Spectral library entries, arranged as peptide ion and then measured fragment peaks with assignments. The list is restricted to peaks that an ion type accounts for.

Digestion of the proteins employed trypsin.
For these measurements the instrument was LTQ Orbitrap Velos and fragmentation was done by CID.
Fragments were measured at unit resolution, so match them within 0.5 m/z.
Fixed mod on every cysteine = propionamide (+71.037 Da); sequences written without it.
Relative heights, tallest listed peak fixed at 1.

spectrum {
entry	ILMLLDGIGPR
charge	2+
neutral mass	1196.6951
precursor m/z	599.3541
# Mass | Abundance | ion
199.1 | 0.086 | a(2)
227.1 | 0.155 | b(2)
272.2 | 0.116 | y(2)
329.2 | 0.468 | y(3)
358.1 | 0.185 | b(3)
442.4 | 0.076 | y(4)
443.4 | 0.089 | a(4)
471.3 | 0.238 | b(4)
486.3 | 0.296 | y(9)++
499.3 | 0.275 | y(5)
584.5 | 0.289 | b(5)
590.0 | 0.339 | parent-H2O++
614.4 | 0.567 | y(6)
615.3 | 0.054 | y(6) isotope
699.4 | 0.165 | b(6)
727.3 | 1.000 | y(7)
728.4 | 0.122 | y(7) isotope
756.5 | 0.157 | b(7)
840.6 | 0.433 | y(8)
841.6 | 0.091 | y(8) isotope
869.6 | 0.446 | b(8)
926.6 | 0.146 | b(9)
971.6 | 0.696 | y(9)
972.5 | 0.058 | y(9) isotope
1084.7 | 0.066 | y(10)
}
Match probability: 99%

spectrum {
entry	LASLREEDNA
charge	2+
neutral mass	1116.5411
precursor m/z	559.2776
# Mass | Abundance | ion
185.1 | 0.055 | b(2)
244.1 | 0.053 | a(3)
319.2 | 0.047 | y(3)
467.4 | 0.117 | y(8)++
515.0 | 0.575 | b(9)++
541.6 | 0.610 | b(5)
550.4 | 1.000 | parent-H2O++
733.4 | 0.078 | y(6)
799.5 | 0.175 | b(7)
800.5 | 0.056 | b(7) isotope
846.4 | 0.051 | y(7)
914.5 | 0.154 | b(8)
915.5 | 0.088 | b(8) isotope
933.5 | 0.350 | y(8)
934.4 | 0.086 | y(8) isotope
987.5 | 0.094 | y(9)-NH3
1004.5 | 0.048 | y(9)
}
Match probability: 99%

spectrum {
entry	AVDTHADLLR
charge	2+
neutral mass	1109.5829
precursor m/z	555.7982
# Mass | Abundance | ion
175.1 | 0.052 | y(1)
288.3 | 0.039 | y(2)
362.9 | 0.299 | y(6)++
387.1 | 0.068 | b(4)
401.4 | 0.259 | y(3)
402.3 | 0.045 | y(3) isotope
413.4 | 0.528 | y(7)++
461.9 | 0.129 | y(8)-H2O++
470.9 | 0.801 | y(8)++
496.3 | 0.079 | a(5)
506.2 | 0.087 | b(5)-H2O
516.4 | 0.179 | y(4)
517.4 | 0.039 | y(4) isotope
520.5 | 0.159 | y(9)++
524.4 | 0.160 | b(5)
546.6 | 1.000 | parent-H2O++
587.4 | 0.517 | y(5)
588.4 | 0.225 | y(5) isotope
595.4 | 0.086 | b(6)
710.4 | 0.202 | b(7)
711.5 | 0.070 | b(7) isotope
724.5 | 0.416 | y(6)
725.4 | 0.127 | y(6) isotope
825.5 | 0.116 | y(7)
826.6 | 0.039 | y(7) isotope
936.6 | 0.063 | b(9)
937.5 | 0.041 | b(9) isotope
940.6 | 0.310 | y(8)
941.6 | 0.132 | y(8) isotope
}
Match probability: 99%

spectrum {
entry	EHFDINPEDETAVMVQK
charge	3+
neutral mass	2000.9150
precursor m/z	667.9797
# Mass | Abundance | ion
374.2 | 0.136 | y(3)
491.8 | 0.147 | b(8)++
505.3 | 0.415 | y(4)
604.4 | 0.693 | y(5)
613.9 | 0.233 | b(10)++
623.9 | 0.311 | y(11)++
655.4 | 0.278 | b(11)-H2O++
675.5 | 0.257 | y(6)
691.0 | 0.638 | b(12)-H2O++
700.0 | 0.691 | b(12)++
737.6 | 0.382 | y(13)++
749.5 | 1.000 | b(13)++
756.4 | 0.491 | b(6)
776.5 | 0.353 | y(7)
815.1 | 0.741 | b(14)++
859.6 | 0.145 | y(15)-H2O++
864.3 | 0.303 | b(15)++
905.6 | 0.142 | y(8)
928.7 | 0.730 | b(16)++
1020.6 | 0.259 | y(9)
}
Match probability: 99%

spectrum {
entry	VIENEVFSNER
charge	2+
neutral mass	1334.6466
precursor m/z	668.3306
# Mass | Abundance | ion
213.1 | 0.053 | b(2)
304.1 | 0.047 | y(2)
342.2 | 0.049 | b(3)
418.2 | 0.128 | y(3)
456.2 | 0.046 | b(4)
505.2 | 0.490 | y(4)
553.4 | 0.124 | y(9)-H2O++
562.3 | 0.203 | y(9)++
567.3 | 0.039 | b(5)-H2O
568.3 | 0.160 | b(5)-NH3
585.3 | 0.228 | b(5)
586.4 | 0.033 | b(5) isotope
618.9 | 0.101 | y(10)++
652.3 | 1.000 | y(5)
653.3 | 0.158 | y(5) isotope
659.2 | 0.119 | parent-H2O++
684.3 | 0.155 | b(6)
685.5 | 0.054 | b(6) isotope
751.4 | 0.515 | y(6)
752.5 | 0.103 | y(6) isotope
814.4 | 0.132 | b(7)-NH3
815.3 | 0.045 | b(7)-NH3 isotope
831.4 | 0.137 | b(7)
832.4 | 0.039 | b(7) isotope
880.4 | 0.167 | y(7)
881.5 | 0.051 | y(7) isotope
918.4 | 0.043 | b(8)
977.5 | 0.033 | y(8)-NH3
994.5 | 0.301 | y(8)
995.5 | 0.083 | y(8) isotope
1105.6 | 0.046 | y(9)-H2O
1106.5 | 0.123 | y(9)-NH3
1107.4 | 0.039 | y(9)-NH3 isotope
1123.5 | 0.523 | y(9)
1124.5 | 0.162 | y(9) isotope
1161.5 | 0.033 | b(10)
}
Match probability: 99%